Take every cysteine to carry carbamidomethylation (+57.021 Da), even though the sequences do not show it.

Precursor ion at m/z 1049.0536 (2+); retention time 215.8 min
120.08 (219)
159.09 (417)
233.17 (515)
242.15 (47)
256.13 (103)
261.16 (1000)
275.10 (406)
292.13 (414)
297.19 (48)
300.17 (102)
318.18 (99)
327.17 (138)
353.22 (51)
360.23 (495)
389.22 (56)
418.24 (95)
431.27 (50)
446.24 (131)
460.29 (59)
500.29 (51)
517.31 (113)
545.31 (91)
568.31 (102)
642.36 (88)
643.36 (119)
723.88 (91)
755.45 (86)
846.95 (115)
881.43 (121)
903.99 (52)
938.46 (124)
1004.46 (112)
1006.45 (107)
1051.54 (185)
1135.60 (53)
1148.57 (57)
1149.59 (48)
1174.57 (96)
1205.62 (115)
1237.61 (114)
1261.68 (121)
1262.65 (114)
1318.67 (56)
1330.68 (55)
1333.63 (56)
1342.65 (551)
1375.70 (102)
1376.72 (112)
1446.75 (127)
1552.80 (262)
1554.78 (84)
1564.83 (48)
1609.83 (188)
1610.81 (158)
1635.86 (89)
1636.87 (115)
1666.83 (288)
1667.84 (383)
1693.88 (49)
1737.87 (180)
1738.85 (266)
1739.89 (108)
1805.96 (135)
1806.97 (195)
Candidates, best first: {"LFVAGGPLPAGLHGNYAGLWS": "confident"}
PTMs: none | Precursor error: +4.0 ppm | Explained intensity: 63% | Bonds covered: 13 of 20 | Precursor neutral mass: 2096.093 Da | Order not fixed by the main ion series: L1-F2, P9-A10, G11-L12, H13-Y16, W20-S21
Peaks accounted for: b2 at 261.16, y13 at 1342.65, a2 at 233.17, b3 at 360.23, Imm-W at 159.09, y2 at 292.13, y17 M+1 at 1667.84, y17 at 1666.83, y15 at 1552.80, Imm-F at 120.08, b19 M+1 at 1806.97, y16 at 1609.83, y18 at 1737.87, b19 at 1805.96, b17 M+1 at 1636.87, b18++ at 846.95, a6 at 517.31, y9 at 1004.46, internal LW at 300.17, internal FVA at 318.18, y11 at 1174.57, b6 at 545.31, b17 at 1635.86, b7 at 642.36, b8 at 755.45, b4 at 431.27, b16 at 1564.83, internal AGL at 242.15

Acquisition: The sample under study is from Homo sapiens. The sample: material: cultured cells; health: ovarian cancer; strain: OVISE; method: spike-in SILAC, Q Exactive. For these spectra the fragmentation method was HCD.